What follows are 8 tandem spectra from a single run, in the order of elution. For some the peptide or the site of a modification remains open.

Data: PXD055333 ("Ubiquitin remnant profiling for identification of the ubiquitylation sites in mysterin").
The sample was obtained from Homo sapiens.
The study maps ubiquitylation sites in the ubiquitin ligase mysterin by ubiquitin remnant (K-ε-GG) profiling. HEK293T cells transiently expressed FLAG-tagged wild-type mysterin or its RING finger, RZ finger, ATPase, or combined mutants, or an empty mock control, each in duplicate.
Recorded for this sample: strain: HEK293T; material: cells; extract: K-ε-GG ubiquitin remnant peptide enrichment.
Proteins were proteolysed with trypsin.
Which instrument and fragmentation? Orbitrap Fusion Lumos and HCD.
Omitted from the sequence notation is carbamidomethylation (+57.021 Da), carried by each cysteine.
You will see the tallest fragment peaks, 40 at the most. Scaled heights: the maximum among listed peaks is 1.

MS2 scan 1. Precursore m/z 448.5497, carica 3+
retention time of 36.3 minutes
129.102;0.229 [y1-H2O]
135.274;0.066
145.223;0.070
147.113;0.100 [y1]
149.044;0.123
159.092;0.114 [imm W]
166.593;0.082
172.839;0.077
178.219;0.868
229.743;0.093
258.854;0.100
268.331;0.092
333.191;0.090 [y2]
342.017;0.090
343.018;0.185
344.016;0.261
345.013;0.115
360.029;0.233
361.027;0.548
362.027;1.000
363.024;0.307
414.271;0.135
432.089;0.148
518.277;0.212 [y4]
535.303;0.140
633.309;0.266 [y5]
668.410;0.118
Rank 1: K[GG]PNEGADGQWK [90%]
Molecular formula: C57H86N18O20 | Order taken from the database: K1-A6, G8-Q9

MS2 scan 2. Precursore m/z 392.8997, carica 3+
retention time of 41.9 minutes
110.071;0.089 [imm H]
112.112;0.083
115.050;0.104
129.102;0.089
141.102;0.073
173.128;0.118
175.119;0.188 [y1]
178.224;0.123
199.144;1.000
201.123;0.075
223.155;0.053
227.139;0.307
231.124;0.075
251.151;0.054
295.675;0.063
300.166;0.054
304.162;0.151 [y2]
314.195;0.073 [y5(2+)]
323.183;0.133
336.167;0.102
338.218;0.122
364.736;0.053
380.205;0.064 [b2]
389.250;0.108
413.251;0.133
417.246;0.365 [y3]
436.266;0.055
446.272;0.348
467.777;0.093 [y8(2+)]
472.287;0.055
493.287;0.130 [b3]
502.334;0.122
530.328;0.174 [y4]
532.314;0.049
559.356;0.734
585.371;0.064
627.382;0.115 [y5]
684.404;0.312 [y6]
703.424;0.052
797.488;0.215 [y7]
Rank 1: K[GG]HIGPLLER [99%]
Molecular formula: C52H89N17O14 | Order taken from the database: none

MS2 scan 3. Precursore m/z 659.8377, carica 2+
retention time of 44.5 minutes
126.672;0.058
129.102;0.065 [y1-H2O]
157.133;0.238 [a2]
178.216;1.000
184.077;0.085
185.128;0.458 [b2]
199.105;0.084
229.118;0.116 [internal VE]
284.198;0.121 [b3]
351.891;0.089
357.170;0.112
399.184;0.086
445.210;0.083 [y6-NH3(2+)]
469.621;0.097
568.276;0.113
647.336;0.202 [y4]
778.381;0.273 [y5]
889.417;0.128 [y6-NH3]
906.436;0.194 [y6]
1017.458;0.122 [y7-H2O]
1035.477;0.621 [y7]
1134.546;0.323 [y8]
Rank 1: ALVEQMEK[GG]EK [95%]
Molecular formula: C55H95N15O20S | Order taken from the database: A1-L2, E7-K10

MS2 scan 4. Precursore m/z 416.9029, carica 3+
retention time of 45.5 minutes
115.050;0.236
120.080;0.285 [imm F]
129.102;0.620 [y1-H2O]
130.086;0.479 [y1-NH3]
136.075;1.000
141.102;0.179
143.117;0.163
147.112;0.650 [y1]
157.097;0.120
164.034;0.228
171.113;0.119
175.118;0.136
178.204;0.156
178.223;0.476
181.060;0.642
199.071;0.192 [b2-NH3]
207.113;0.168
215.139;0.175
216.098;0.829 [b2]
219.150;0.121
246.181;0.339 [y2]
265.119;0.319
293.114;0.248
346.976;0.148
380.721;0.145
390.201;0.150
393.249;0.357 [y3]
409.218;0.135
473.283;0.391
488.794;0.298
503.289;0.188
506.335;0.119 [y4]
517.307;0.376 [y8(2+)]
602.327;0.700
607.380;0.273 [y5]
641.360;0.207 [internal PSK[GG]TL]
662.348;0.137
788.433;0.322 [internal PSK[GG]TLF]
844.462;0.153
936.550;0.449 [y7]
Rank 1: SQPSK[GG]TLFVK [99%]
Molecular formula: C56H93N15O17 | Order taken from the database: S1-Q2, S4-K5

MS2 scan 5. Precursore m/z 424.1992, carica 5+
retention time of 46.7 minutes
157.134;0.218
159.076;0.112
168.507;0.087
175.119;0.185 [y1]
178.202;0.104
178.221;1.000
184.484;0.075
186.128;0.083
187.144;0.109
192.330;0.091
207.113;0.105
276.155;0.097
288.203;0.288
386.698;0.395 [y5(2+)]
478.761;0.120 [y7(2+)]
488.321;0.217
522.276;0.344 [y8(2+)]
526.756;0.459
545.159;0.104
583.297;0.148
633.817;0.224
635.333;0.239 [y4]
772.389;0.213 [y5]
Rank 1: AGEEHYNCISALHK[GG]SMR [90%]
Molecular formula: C87H137N29O29S2 | Order taken from the database: A1-I9, A11-L12, K14-M16

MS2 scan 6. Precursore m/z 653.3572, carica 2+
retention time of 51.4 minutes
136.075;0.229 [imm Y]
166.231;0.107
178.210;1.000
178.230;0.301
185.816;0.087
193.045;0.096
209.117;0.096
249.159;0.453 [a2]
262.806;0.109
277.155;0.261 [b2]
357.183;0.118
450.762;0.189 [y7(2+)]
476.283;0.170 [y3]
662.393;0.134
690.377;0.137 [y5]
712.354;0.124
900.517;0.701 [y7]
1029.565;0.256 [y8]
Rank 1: IYEPLDVK[GG]SK [75%] or IYEPLDVKSK[GG] [15%]
Localization is not certain.

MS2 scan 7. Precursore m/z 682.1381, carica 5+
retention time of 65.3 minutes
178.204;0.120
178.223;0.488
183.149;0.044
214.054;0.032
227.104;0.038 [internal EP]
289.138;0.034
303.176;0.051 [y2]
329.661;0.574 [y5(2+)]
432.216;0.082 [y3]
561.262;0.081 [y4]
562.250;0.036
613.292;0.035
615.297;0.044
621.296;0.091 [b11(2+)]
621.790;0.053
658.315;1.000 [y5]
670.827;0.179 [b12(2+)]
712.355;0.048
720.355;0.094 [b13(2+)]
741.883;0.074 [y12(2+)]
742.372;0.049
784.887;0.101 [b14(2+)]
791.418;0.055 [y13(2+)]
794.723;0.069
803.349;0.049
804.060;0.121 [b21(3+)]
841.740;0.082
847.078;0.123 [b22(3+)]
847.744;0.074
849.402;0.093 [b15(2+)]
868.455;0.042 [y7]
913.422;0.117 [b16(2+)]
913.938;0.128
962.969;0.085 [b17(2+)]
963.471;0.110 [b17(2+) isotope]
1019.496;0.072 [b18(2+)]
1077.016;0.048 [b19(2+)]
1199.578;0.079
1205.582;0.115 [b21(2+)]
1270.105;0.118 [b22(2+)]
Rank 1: DGGDK[GG]KEPTQAVVEEQVLDKEEPLPEEQR [65%] or DGGDKK[GG]EPTQAVVEEQVLDKEEPLPEEQR [35%]
Localization is not certain.

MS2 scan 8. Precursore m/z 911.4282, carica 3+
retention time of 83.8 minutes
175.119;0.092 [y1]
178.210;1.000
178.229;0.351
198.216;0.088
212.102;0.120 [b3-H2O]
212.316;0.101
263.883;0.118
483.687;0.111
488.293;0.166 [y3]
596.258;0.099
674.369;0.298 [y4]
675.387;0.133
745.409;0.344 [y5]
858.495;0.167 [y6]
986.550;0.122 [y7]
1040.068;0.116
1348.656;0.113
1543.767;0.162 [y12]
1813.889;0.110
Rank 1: ASASGFADFTSFGNEEQQLAWAK[GG]R [90%]
Molecular formula: C120H174N34O40 | Order taken from the database: A1-F12, G13-Q17, A22-K23